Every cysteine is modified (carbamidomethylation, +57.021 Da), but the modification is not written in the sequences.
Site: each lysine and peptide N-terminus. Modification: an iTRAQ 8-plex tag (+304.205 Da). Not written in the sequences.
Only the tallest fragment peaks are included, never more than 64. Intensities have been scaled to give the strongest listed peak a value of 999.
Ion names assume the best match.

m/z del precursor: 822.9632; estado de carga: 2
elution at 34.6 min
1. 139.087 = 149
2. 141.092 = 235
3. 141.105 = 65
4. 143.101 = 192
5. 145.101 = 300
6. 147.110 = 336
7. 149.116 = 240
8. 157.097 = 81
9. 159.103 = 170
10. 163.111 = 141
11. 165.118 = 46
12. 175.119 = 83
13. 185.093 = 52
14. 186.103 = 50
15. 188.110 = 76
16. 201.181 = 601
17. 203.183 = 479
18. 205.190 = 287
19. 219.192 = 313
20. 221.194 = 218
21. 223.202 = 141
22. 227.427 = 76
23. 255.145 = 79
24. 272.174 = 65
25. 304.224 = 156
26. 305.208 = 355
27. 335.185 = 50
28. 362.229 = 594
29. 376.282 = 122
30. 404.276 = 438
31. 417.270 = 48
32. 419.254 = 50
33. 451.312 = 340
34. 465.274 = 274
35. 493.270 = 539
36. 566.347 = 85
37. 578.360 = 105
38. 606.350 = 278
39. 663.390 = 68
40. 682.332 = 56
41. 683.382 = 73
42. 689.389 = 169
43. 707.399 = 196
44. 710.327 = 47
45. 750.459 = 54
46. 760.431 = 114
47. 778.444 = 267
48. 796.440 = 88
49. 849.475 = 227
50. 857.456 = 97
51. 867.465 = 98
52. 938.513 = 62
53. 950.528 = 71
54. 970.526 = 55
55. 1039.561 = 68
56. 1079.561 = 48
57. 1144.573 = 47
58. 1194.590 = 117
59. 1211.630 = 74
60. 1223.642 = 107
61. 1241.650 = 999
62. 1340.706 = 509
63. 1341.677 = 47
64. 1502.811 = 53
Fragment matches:
451.312 y1
566.347 y2
796.440 y4
867.465 y5
938.513 y6
1039.561 y7
362.229 b1
493.270 b2
606.350 b3
707.399 b4
778.444 b5
849.475 b6
950.528 b7
1079.561 b8
1194.590 b9
689.389 b4-H2O
760.431 b5-H2O
465.274 a2
578.360 a3
Best candidate: GMLTAATEDK
Match confidence: 0.90
Also possible: none in contention
PTMs: only the fixed ones
Calculated monoisotopic mass: 1643.9014 Da
Error: +6.4 ppm
Matched intensity: 32%
Bonds covered: 9 of 9
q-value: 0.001
Precursor neutral mass: 1643.912 Da

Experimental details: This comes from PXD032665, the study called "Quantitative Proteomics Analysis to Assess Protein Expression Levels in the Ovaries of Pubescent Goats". Sample species: Capra hircus. Sample conditions: strain: Anhui white goat; material: ovary; itraq mix: prepubertal and pubertal ovaries. Proteins were proteolysed with trypsin. Mass spectrometer: Q Exactive HF.